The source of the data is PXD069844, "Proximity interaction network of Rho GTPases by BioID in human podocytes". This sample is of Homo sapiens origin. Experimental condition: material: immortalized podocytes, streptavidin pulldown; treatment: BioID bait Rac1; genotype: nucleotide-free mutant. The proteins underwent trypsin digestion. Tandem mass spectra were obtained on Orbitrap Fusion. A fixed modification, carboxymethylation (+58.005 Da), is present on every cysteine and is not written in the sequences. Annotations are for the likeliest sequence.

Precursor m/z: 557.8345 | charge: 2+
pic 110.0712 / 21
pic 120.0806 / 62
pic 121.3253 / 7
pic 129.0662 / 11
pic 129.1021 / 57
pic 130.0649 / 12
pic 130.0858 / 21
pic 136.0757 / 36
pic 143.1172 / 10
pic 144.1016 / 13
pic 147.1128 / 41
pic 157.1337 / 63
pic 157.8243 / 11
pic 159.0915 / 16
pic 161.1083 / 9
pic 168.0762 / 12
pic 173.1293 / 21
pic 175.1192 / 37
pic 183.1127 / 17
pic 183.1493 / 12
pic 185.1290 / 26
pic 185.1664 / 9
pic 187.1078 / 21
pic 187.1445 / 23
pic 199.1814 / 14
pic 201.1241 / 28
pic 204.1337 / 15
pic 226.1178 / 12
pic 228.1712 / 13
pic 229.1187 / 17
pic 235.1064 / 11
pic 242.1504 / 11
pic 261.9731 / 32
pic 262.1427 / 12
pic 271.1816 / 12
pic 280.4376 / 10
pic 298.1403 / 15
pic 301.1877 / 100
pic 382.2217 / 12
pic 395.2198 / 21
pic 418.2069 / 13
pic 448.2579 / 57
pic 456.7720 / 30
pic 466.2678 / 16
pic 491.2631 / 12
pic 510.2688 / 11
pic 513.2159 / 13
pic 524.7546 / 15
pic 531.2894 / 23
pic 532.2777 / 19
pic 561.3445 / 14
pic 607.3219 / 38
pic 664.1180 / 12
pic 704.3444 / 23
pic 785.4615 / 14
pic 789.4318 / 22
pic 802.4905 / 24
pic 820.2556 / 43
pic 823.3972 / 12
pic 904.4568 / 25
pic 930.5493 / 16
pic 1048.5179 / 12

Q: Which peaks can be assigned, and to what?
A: 147.1128 y1 +K, 204.1337 y2 +G, 301.1877 y3 +P, 448.2579 y4 +F, 561.3445 y5 +L, 802.4905 y7 +QL, 930.5493 y8 +Q, 185.1290 b2 +AL, 129.1021 y1-H2O, 130.0858 y1-NH3, 187.1078 y2-NH3, 785.4615 y7-NH3, 157.1337 a2, 120.0806 immonium F

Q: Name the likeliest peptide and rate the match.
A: ALQQLLFPGK [firm, 99%]